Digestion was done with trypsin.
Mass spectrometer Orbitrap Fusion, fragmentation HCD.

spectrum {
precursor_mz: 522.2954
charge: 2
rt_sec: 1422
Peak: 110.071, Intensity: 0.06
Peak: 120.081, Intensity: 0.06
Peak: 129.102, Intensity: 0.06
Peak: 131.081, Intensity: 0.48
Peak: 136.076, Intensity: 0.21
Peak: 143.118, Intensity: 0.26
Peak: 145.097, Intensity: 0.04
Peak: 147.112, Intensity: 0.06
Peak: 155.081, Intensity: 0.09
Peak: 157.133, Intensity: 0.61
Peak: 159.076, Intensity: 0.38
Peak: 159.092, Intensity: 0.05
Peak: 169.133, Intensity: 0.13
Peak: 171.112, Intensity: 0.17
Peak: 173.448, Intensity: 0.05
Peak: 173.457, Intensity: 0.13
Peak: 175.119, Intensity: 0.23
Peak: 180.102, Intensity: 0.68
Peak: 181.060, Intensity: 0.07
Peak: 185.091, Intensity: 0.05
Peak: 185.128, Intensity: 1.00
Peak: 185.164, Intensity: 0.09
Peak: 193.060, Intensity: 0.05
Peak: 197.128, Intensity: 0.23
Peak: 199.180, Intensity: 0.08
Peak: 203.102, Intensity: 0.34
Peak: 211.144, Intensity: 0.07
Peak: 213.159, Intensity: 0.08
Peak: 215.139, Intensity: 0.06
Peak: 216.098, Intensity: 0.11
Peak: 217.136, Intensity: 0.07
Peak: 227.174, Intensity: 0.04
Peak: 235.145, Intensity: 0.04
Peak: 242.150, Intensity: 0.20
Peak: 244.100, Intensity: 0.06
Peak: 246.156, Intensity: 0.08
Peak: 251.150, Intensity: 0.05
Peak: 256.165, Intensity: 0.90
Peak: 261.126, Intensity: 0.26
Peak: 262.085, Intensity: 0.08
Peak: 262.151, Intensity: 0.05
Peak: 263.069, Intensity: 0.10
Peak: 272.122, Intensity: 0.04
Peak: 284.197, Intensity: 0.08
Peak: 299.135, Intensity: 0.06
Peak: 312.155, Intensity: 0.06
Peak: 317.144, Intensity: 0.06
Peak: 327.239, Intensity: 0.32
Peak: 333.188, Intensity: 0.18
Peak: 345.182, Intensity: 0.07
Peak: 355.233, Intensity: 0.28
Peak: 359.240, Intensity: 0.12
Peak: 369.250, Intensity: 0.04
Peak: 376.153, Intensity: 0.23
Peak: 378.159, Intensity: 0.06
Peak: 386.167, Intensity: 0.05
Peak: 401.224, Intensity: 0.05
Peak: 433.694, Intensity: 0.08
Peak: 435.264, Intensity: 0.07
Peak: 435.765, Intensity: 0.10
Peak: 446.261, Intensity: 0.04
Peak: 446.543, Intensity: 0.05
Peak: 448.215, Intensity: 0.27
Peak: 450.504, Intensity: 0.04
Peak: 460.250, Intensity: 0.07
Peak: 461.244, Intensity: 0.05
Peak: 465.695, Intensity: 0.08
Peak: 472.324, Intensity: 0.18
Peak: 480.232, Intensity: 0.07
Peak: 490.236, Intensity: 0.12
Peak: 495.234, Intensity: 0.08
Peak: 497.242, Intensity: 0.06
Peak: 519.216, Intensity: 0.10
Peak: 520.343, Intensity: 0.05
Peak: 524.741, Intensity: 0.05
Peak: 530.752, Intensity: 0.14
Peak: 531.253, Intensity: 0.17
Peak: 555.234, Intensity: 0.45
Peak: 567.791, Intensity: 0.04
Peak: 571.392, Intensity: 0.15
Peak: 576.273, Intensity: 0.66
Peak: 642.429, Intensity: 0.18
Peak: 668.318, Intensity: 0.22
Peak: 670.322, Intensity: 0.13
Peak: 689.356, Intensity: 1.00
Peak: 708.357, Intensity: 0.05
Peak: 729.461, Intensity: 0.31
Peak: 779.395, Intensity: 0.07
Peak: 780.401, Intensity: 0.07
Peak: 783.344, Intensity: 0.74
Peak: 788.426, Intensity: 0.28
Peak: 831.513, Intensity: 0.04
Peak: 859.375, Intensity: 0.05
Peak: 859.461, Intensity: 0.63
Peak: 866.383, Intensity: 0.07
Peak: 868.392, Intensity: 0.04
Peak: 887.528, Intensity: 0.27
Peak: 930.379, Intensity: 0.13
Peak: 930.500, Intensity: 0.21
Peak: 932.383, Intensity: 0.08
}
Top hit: LAAVLQDASR
Assignment confidence: 99%
Next best: none in contention
Elemental formula: C44H78N14O15
Monoisotopic mass: 1042.5771 Da
Precursor error: -0.8 ppm
Explained intensity: 40%
Bonds covered: 9 of 9
Order not fixed by the main ion series: none
What each peak is:
185.128: b2
689.356: y6
256.165: b3
576.273: y5
859.461: y8
157.133: a2
327.239: a4
355.233: b4
788.426: y7
448.215: y4
175.119: y1
930.500: y9
242.150: AAV internal
333.188: y3
284.197: AVL internal
345.182: y6^2
262.151: y2
Probable second peptide in the scan: LM[+15.9949]DLGC[+57.0215]YR, 2+, precursor 522.24. Ions: b2 261.126, b3 376.153, y4 555.234, y5 668.318, y6 783.344, y7 930.379